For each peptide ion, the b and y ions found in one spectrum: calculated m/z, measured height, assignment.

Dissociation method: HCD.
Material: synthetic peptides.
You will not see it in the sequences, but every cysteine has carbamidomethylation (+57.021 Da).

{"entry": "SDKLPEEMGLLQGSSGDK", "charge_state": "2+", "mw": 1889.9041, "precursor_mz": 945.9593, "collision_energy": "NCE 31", "mz": [147.113, 203.066, 319.161, 331.161, 406.193, 444.245, 493.225, 550.247, 670.341, 678.305, 724.340, 780.882, 791.389, 799.383, 844.930, 902.443, 904.473, 961.495, 1092.535, 1221.578, 1350.621, 1447.673, 1560.757], "intensity": [2, 2, 2, 31, 5, 100, 3, 22, 2, 14, 10, 5, 17, 3, 9, 3, 4, 17, 12, 11, 3, 90, 3], "label": ["y1+", "b2+", "y3+", "b3+", "y4+", "b4+", "y5+", "y6+", "b6+", "y7+", "y14++", "y15++", "y8+", "b7+", "y16++", "y17++", "y9+", "y10+", "y11+", "y12+", "y13+", "y14+", "y15+"]}

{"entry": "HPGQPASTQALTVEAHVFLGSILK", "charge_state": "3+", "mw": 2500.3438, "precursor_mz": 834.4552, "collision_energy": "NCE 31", "mz": [147.113, 235.119, 260.197, 420.199, 452.717, 488.236, 507.311, 517.334, 542.829, 588.289, 595.302, 630.419, 777.487, 813.405, 862.939, 876.555, 904.427, 936.474, 975.464, 1013.614, 1041.583, 1065.042, 1084.651, 1088.548, 1134.123, 1312.762, 1413.810, 1488.744, 1526.894, 1597.931], "intensity": [23, 100, 18, 12, 6, 15, 15, 10, 5, 6, 7, 9, 30, 8, 8, 22, 10, 7, 13, 27, 25, 5, 20, 6, 11, 16, 21, 6, 9, 7], "label": ["y1+", "b2+", "y2+", "b4+", "b9++", "b10++", "y9++", "y5+", "y10++", "b6+", "b12++", "y6+", "y7+", "b16++", "b17++", "y8+", "b9+", "b18++", "b10+", "y9+", "y20++", "b21++", "y10+", "b11+", "y22++", "y12+", "y13+", "b15+", "y14+", "y15+"]}

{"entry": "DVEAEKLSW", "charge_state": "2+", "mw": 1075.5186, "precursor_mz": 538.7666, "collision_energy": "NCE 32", "mz": [205.097, 215.103, 292.129, 344.145, 405.213, 415.182, 533.308, 544.225, 662.351, 733.388, 785.404, 862.430, 872.436], "intensity": [76, 100, 38, 33, 5, 14, 38, 5, 33, 52, 14, 76, 14], "label": ["y1+", "b2+", "y2+", "b3+", "y3+", "b4+", "y4+", "b5+", "y5+", "y6+", "b7+", "y7+", "b8+"]}

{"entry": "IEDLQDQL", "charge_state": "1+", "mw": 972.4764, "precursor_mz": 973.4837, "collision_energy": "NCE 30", "mz": [243.134, 260.160, 358.161, 375.187, 471.245, 503.246, 599.304, 616.330, 714.330, 731.357, 842.389], "intensity": [30, 8, 100, 7, 18, 8, 13, 3, 12, 3, 4], "label": ["b2+", "y2+", "b3+", "y3+", "b4+", "y4+", "b5+", "y5+", "b6+", "y6+", "b7+"]}

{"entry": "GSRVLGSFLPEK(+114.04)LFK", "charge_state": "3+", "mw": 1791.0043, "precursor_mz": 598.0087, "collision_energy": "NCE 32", "mz": [147.113, 294.181, 402.722, 407.265, 438.253, 494.795, 570.336, 640.356, 649.403, 657.368, 778.446, 804.436, 875.499, 917.520, 988.583], "intensity": [4, 4, 3, 2, 42, 3, 3, 2, 10, 19, 10, 78, 100, 23, 4], "label": ["y1+", "y2+", "b8++", "y3+", "y6++", "y7++", "b6+", "y10++", "y4+", "b7+", "y5+", "b8+", "y6+", "b9+", "y7+"]}

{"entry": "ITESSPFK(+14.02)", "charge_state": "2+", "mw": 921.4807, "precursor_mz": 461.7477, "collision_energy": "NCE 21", "mz": [161.128, 215.139, 344.182, 354.682, 405.206, 405.250, 431.214, 492.282, 579.314, 708.356, 809.404], "intensity": [2, 50, 2, 1, 12, 3, 2, 6, 24, 100, 62], "label": ["y1+", "b2+", "b3+", "y6++", "y7++", "y3+", "b4+", "y4+", "y5+", "y6+", "y7+"]}

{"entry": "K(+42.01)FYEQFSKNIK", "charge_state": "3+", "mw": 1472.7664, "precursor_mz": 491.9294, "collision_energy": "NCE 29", "mz": [147.113, 260.197, 295.187, 318.181, 368.721, 374.240, 432.751, 481.245, 497.272, 502.335, 550.774, 578.803, 589.367, 607.796, 610.287, 652.338, 736.435, 738.346, 864.494, 993.536], "intensity": [25, 9, 5, 29, 6, 12, 11, 18, 19, 10, 2, 100, 36, 5, 15, 66, 29, 10, 19, 16], "label": ["y1+", "y2+", "y5++", "b2+", "y6++", "y3+", "y7++", "b3+", "y8++", "y4+", "b8++", "y9++", "y5+", "b9++", "b4+", "y10++", "y6+", "b5+", "y7+", "y8+"]}

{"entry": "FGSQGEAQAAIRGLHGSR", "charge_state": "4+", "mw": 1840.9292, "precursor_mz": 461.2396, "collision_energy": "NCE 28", "mz": [175.119, 205.097, 228.619, 292.129, 319.172, 322.858, 346.537, 389.223, 391.723, 412.902, 420.188, 448.265, 455.916, 456.231, 474.924, 477.209, 483.783, 517.610, 519.302, 546.620, 565.628, 583.331, 606.252, 618.850, 626.337, 677.289, 683.371, 711.882, 775.911, 805.348], "intensity": [4, 24, 5, 6, 8, 3, 8, 4, 4, 12, 3, 12, 2, 7, 25, 2, 44, 7, 100, 6, 6, 44, 6, 58, 3, 3, 16, 84, 7, 1], "label": ["y1+", "b2+", "y4++", "b3+", "y3+", "y9+++", "y10+++", "y11+++", "y7++", "y12+++", "b4+", "y8++", "y13+++", "y4+", "y14+++", "b5+", "y9++", "y15+++", "y10++", "y16+++", "y17+++", "y11++", "b6+", "y12++", "y6+", "b7+", "y13++", "y14++", "y15++", "b8+"]}

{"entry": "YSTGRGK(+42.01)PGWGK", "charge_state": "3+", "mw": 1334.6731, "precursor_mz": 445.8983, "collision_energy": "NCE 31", "mz": [147.113, 204.134, 251.103, 272.648, 390.214, 447.235, 492.772, 543.296, 544.288, 586.812, 622.294, 771.415, 792.400, 984.537], "intensity": [10, 26, 8, 4, 7, 6, 13, 59, 35, 100, 4, 2, 2, 1], "label": ["y1+", "y2+", "b2+", "y5++", "y3+", "y4+", "y9++", "y10++", "y5+", "y11++", "b6+", "y7+", "b7+", "y9+"]}

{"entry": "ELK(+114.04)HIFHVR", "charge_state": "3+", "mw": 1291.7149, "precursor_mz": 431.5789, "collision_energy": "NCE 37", "mz": [175.119, 206.127, 274.187, 279.661, 336.203, 404.732, 411.246, 485.272, 558.315, 671.399, 808.458], "intensity": [47, 14, 25, 10, 6, 28, 68, 3, 100, 57, 32], "label": ["y1+", "y3++", "y2+", "y4++", "y5++", "y6++", "y3+", "b3+", "y4+", "y5+", "y6+"]}